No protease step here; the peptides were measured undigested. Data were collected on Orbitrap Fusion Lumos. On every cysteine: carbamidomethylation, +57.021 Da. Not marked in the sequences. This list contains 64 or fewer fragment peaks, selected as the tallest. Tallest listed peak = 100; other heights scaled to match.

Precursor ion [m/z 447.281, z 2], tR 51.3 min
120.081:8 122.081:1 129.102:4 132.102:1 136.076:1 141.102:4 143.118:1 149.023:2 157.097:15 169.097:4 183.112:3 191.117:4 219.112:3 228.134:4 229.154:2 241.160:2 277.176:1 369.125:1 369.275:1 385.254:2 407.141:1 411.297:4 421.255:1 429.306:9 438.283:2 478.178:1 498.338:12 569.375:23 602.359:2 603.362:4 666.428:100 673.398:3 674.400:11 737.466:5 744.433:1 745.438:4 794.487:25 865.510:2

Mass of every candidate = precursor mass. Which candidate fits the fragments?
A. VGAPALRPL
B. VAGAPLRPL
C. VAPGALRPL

A: VGAPALRPL.

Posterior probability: 99%
Ion assignments: 666.428 (y6), 794.487 (y8), 569.375 (y5), 157.097 (b2), 498.338 (y4), 737.466 (y7), 745.438 (b8-NH3), 141.102 (internal AP-CO), 169.097 (internal AP), 228.134 (b3), 129.102 (a2), 385.254 (y3), 438.283 (internal PALR), 241.160 (y4-NH3++), 229.154 (y2), 132.102 (y1)